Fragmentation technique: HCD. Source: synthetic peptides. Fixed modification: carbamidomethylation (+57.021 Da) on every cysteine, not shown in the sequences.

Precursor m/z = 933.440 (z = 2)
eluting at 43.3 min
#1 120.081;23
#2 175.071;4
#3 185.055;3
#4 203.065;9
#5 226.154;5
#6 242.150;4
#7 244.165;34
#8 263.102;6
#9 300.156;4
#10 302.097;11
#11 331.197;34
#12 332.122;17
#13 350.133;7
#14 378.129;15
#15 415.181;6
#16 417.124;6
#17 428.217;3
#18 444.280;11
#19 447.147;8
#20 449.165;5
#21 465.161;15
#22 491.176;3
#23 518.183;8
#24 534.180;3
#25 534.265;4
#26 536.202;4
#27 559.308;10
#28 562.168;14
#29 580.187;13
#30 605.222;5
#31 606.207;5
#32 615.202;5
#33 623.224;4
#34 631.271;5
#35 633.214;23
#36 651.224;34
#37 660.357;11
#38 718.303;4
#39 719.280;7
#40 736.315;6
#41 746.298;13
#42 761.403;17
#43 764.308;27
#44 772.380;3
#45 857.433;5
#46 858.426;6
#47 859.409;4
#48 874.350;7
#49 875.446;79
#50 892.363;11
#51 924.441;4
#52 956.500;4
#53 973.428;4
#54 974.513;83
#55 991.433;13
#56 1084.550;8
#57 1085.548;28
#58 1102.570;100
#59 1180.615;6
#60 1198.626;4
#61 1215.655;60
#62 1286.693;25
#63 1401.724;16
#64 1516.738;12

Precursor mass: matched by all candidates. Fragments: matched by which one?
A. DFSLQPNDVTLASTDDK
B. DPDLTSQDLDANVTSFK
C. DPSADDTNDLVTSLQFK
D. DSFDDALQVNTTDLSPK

The answer is D, DSFDDALQVNTTDLSPK.

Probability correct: 0.99
Fragment annotation:
y2	244.165
y3	331.197
y4	444.280
y5	559.308
y6	660.357
y7	761.403
y8	875.446
y9	974.513
y10	1102.570
y11	1215.655
y12	1286.693
y13	1401.724
y14	1516.738
b2	203.065
b3	350.133
b4	465.161
b5	580.187
b6	651.224
b7	764.308
b8	892.363
b9	991.433
y2-H2O	226.154
y8-H2O	857.433
y8-NH3	858.426
y9-H2O	956.500
y10-NH3	1085.548
y11-NH3	1198.626
b2-H2O	185.055
b3-H2O	332.122
b4-H2O	447.147
b6-H2O	633.214
b7-H2O	746.298
b8-H2O	874.350
b9-H2O	973.428
a2	175.071
a7	736.315
prec-H2O 2+	924.441
internal LQ	242.150
internal FD	263.102
internal DAL	300.156
internal DDA	302.097
internal FDD	378.129
internal DDAL	415.181
internal FDDA	449.165
immonium F	120.081